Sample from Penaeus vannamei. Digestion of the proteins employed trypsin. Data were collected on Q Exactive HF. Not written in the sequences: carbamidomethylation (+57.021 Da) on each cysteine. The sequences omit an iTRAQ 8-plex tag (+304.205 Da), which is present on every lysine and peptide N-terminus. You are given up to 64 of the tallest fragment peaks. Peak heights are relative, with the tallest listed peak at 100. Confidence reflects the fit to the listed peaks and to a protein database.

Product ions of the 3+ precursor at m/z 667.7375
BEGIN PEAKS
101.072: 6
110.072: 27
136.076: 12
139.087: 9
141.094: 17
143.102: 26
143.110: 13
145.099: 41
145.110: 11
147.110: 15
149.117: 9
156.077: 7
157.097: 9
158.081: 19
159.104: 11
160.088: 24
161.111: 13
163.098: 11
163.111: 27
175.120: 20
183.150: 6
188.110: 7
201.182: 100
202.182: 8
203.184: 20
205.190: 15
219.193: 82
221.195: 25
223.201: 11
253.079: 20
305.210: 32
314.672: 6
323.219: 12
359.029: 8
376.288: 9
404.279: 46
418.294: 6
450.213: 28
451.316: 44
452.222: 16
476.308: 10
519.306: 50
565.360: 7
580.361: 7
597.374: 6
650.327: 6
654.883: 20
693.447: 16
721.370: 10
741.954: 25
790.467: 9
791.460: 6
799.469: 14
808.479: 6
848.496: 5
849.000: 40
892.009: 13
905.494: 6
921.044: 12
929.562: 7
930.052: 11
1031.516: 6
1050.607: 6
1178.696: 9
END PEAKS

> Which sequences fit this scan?
VN(+0.98)KLEDLEK [very high]

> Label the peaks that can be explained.
  376.288 a1
  404.279 b1
  451.316 y1
  476.308 b3++
  519.306 b2
  580.361 y2
  597.374 b5++
  654.883 b6++
  693.447 y3
  741.954 y7++
  790.467 y4-H2O
  791.460 y4-NH3
  799.469 y8++
  808.479 y4
  1050.607 y6